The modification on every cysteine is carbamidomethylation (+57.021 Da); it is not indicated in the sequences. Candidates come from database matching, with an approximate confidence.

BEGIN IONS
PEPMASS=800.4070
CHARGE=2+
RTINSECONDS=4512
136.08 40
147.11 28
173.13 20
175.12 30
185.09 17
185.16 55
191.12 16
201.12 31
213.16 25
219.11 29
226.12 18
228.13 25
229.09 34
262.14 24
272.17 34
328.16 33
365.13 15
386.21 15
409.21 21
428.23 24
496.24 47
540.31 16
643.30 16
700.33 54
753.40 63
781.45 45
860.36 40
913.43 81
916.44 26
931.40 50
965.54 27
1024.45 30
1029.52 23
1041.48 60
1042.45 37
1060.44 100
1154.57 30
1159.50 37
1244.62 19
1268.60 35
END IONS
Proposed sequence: FALNLQCGPNVNPR (confidence 0.99)
Elemental formula: C69H110N22O20S
Error: +0.4 ppm
Bond coverage: 9 of 13
Measured neutral mass: 1598.799 Da
Order not fixed by the main ion series: F1-A2, G8-V11
Ions assigned: y1 at 175.12; y2 at 272.17; y3 at 386.21; y7 at 753.40; y8 at 913.43; y9 at 1041.48; y10 at 1154.57; y11 at 1268.60; b2 at 219.11; y9-NH3 at 1024.45; b4-H2O at 428.23; a2 at 191.12; internal NVN at 328.16

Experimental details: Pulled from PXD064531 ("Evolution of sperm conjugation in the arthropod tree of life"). Sample conditions: organism: Cuerna striata; material: spermatostyles (pooled from several males); extract: SDS-PAGE gel slice, in-gel tryptic digest; fraction: gel slice 3. Digestion of the proteins employed trypsin. What were the spectra measured on? Orbitrap Fusion Lumos.